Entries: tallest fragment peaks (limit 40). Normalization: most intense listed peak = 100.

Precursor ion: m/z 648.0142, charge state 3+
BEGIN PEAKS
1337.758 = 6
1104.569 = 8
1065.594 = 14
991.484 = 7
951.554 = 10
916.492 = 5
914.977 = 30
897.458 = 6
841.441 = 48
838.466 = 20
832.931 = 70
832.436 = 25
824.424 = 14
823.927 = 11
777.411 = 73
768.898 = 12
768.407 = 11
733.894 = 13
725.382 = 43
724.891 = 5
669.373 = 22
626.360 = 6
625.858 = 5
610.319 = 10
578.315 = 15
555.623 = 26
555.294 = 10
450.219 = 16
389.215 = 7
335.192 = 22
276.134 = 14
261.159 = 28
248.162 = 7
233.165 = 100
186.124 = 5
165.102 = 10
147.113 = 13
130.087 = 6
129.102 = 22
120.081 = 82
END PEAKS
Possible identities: {"LFQSESGKNLLFKDSTK": 0.99}
PTMs: none; Molecular formula: C87H140N22O28; Theoretical neutral mass: 1941.0207 Da; Mass error: +0.0 ppm; Bond coverage: 15 of 16; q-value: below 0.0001; Measured neutral mass: 1941.021 Da
What each peak is: 120.081 is imm(F); 129.102 is y1-H2O+; 130.087 is y1-NH3+; 147.113 is y1+; 186.124 is int(GK); 233.165 is a2+; 248.162 is y2+; 261.159 is b2+; 276.134 is int(FQ); 335.192 is y3+; 389.215 is b3+; 450.219 is y4+; 578.315 is y5+; 610.319 is y16+++; 625.858 is y11++; 626.360 is y11++ isotope; 669.373 is y12++; 724.891 is y13-H2O++; 725.382 is y6+; 733.894 is y13++; 768.407 is y14-H2O++; 768.898 is y14-NH3++; 777.411 is y14++; 832.436 is y15-H2O++; 832.931 is y15-NH3++; 838.466 is y7+; 841.441 is y15++; 914.977 is y16++; 951.554 is y8+; 991.484 is b9+; 1065.594 is y9+; 1104.569 is b10+

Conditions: Taxon: Dicentrarchus labrax. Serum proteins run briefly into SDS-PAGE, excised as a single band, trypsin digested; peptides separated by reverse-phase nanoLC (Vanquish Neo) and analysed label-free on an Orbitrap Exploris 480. Sample conditions: material: blood serum. The digesting enzyme was trypsin. Mass spectrometer: Orbitrap Exploris 480.